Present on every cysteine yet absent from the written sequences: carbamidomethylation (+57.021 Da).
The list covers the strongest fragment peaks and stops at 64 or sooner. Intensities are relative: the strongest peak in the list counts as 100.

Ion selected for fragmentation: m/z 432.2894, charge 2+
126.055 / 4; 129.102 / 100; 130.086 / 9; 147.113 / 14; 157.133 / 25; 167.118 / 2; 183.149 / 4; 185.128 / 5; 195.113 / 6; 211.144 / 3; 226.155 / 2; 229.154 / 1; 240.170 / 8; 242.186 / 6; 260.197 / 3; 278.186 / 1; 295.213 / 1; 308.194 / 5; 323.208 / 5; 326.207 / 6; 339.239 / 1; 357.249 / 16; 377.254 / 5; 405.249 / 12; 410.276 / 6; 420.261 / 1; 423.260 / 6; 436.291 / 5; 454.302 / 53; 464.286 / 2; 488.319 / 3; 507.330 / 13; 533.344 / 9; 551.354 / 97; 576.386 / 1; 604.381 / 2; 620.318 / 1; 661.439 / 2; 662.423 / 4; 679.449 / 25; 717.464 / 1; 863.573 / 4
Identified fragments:
- y1-H2O, 129.102
- y1-NH3, 130.086
- y1, 147.113
- a2, 157.133
- b2-H2O, 167.118
- int(PI-CO), 183.149
- b2, 185.128
- int(PP), 195.113
- int(PI), 211.144
- int(KP), 226.155
- y2-H2O, 242.186
- y2, 260.197
- b3-H2O, 295.213
- int(PPI), 308.194
- int(KPP), 323.208
- y3-H2O, 339.239
- y3, 357.249
- int(PPPI), 405.249
- b4, 410.276
- int(KPPP), 420.261
- y4-H2O, 436.291
- y4, 454.302
- b5, 507.330
- y5, 551.354
- a6, 576.386
- b6, 604.381
- y6-NH3, 662.423
- y6, 679.449
- b7, 717.464
- precursor, 863.573
What it could be:
- ALKPPPIK (confidence 99%)
Chemical formula: C42H74N10O9 | Precursor mass error: +0.3 ppm | Explained intensity: 90% | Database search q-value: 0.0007 | Residues whose order the peaks leave open: A1-L2

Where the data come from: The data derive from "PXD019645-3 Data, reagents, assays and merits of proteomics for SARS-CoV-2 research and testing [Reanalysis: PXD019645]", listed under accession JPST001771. Enzyme: trypsin. The peptides were measured on Orbitrap Fusion Lumos.